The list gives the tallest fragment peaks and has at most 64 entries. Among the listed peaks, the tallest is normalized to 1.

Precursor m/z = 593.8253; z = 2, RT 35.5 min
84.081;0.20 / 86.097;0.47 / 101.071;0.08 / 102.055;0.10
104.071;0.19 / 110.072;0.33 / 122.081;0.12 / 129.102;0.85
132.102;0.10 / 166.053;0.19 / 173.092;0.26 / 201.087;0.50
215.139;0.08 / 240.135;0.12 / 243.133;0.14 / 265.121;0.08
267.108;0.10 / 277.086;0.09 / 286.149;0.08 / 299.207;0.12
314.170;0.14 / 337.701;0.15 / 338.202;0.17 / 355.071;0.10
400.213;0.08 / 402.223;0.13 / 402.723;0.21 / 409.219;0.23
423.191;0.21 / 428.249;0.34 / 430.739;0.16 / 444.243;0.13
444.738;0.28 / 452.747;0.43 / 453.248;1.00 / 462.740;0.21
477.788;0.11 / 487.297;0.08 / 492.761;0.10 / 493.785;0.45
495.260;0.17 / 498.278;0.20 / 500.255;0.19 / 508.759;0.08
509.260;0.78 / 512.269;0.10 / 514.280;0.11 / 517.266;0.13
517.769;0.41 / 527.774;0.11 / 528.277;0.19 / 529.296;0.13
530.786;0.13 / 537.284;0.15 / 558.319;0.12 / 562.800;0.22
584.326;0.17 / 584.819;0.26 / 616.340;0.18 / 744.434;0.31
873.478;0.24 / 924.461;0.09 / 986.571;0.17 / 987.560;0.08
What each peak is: 132.102 y(1); 487.297 y(4); 616.340 y(5); 744.434 y(6); 873.478 y(7); 986.571 y(8); 493.785 y(8)^2; 201.087 b(2); 314.170 b(3); 492.761 b(8)^2; 528.277 b(9)^2; 173.092 a(2); 584.819 p-H2O^2; 84.081 imm(K-NH3); 86.097 imm(L/I); 101.071 imm(Q); 102.055 imm(E)
Interpretation: AELEKERQAL
P(correct): 0.99
Modified residues: none; Molecular formula: C50H87N15O18; Source protein: Centriolin (CNTRL, Q7Z7A1); Taxon: Homo sapiens; Residues the ladder does not order: A1-E2, R7-Q8

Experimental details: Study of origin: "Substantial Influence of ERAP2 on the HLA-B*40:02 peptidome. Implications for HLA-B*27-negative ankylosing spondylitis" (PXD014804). Sample origin: Homo sapiens. The sample: strain: HMy2.C1R transfected with HLA-B*40:02; material: B lymphoblastoid cells; extract: HLA class I-bound peptides (W6/32 immunoaffinity, acid elution). Keep in mind that nobody digested this sample with a protease before measuring it. Spectra from Q Exactive, fragmentation method HCD.